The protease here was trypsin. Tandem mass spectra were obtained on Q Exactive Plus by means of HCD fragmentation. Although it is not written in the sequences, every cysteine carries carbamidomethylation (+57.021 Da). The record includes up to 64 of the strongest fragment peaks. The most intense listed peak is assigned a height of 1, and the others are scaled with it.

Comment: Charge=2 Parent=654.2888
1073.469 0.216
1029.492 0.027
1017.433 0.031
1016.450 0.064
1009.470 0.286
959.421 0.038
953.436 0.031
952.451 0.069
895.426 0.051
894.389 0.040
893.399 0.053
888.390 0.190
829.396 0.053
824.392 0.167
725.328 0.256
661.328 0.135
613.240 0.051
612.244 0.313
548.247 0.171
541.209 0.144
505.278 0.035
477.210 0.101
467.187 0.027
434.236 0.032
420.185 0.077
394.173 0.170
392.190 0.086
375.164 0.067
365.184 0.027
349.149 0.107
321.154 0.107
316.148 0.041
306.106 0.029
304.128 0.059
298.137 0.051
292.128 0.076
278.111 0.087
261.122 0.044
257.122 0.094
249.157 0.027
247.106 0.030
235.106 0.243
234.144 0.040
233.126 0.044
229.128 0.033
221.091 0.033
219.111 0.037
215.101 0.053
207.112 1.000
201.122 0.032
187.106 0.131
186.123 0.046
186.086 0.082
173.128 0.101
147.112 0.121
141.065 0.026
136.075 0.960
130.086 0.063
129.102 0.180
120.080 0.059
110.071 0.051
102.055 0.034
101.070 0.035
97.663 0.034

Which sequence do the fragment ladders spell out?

A neutral mass of 1306.563 Da follows from the precursor at m/z 654.2888 with charge 2+.

y fragments, read from the C-terminus, starting with one water and one proton (19.018):
y1 147.112: +128.094 = K
y2 234.144: +87.032 = S
y3 394.173: +160.029 = C(+57.02)
y4 541.209: +147.036 = M(+15.99)
y5 612.244: +71.035 = A
y6 725.328: +113.084 = L/I
y7 888.390: +163.062 = Y
y8 959.421: +71.031 = A
y9 1016.450: +57.029 = G
y10 1073.469: +57.019 = G
Interval from the last y ion to the full peptide (MH+): 234.10 = a gap consistent with A + Y, or F + S, or H + P

b fragments, read from the N-terminus, starting with one proton (1.007):
b2 235.106: +234.099 = a gap consistent with A + Y, or F + S, or H + P
b3 292.128: +57.022 = G
b4 349.149: +57.021 = G
b5 420.185: +71.036 = A

What the steps support is [234.099 Da]GGAYLAM(ox)CSK; they leave the rest open. L = Leu or Ile.

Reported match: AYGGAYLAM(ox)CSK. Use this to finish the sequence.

Gap 234.099 -> AY (234.100)
Total: 1306.569 Da calculated, 1306.563 Da from the precursor.

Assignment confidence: confident, 99%
What each peak is: 129.102 (y(1)-H2O) | 130.086 (y(1)-NH3) | 136.075 (Imm-Y) | 147.112 (y(1)) | 186.086 (internal GGA) | 207.112 (a(2)) | 221.091 (internal YG) | 234.144 (y(2)) | 235.106 (b(2)) | 278.111 (internal YGG) | 292.128 (b(3)) | 321.154 (a(4)) | 349.149 (b(4)) | 392.190 (a(5)) | 394.173 (y(3)) | 420.185 (b(5)) | 477.210 (y(4)-CH4SO) | 541.209 (y(4)) | 548.247 (y(5)-CH4SO) | 612.244 (y(5)) | 661.328 (y(6)-CH4SO) | 725.328 (y(6)) | 824.392 (y(7)-CH4SO) | 888.390 (y(7)) | 895.426 (y(8)-CH4SO) | 952.451 (y(9)-CH4SO) | 959.421 (y(8)) | 1009.470 (y(10)-CH4SO) | 1016.450 (y(9)) | 1073.469 (y(10))